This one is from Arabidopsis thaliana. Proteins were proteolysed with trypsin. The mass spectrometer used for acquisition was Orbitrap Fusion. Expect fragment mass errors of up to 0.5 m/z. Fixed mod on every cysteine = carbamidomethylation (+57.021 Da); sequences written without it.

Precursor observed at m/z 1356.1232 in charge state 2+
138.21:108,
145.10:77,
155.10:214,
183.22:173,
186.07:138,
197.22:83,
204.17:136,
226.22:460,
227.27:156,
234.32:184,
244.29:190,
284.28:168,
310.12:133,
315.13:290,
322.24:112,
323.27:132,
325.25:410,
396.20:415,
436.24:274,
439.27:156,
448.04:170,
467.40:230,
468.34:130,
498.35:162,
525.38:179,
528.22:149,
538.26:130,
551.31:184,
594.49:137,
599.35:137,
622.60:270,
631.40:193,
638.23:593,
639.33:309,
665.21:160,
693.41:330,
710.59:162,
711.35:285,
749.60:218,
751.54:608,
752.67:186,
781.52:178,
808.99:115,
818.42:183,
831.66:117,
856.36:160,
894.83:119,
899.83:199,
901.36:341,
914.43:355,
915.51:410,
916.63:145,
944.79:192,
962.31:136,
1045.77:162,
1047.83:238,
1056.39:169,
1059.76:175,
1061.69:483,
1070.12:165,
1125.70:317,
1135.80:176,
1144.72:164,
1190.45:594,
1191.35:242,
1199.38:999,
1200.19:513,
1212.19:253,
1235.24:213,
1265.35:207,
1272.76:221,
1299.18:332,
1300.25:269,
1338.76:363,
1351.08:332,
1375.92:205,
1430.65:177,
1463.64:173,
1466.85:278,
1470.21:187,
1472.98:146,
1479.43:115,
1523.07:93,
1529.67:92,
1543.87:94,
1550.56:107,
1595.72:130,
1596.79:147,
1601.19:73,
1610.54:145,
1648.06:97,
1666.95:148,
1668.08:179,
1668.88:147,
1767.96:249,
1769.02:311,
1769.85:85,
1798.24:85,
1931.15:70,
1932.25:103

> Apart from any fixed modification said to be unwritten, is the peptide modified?
None to report.

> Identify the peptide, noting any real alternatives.
ATAAPLNAAYTAEEFEFYLSDSDSK
P(correct): 99%

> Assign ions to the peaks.
| m/z | ion |
|---|---|
| 145.10 | a2 |
| 155.10 | b2-H2O |
| 226.22 | b3-H2O |
| 234.32 | y2 |
| 244.29 | b3 |
| 315.13 | b4 |
| 436.24 | y4 |
| 525.38 | b6 |
| 551.31 | y5 |
| 638.23 | y6 |
| 693.41 | b8-NH3 |
| 710.59 | b8 |
| 751.54 | y7 |
| 752.67 | y7 M+1 |
| 781.52 | b9 |
| 914.43 | y8 |
| 1045.77 | b11 |
| 1061.69 | y9 |
| 1190.45 | y10 |
| 1191.35 | y10 M+1 |
| 1199.38 | y21²⁺ |
| 1466.85 | y12 |
| 1595.72 | y13 |
| 1596.79 | y13 M+1 |
| 1666.95 | y14 |
| 1668.08 | y14 M+1 |
| 1767.96 | y15 |
| 1769.02 | y15 M+1 |
| 1931.15 | y16 |
| 1932.25 | y16 M+1 |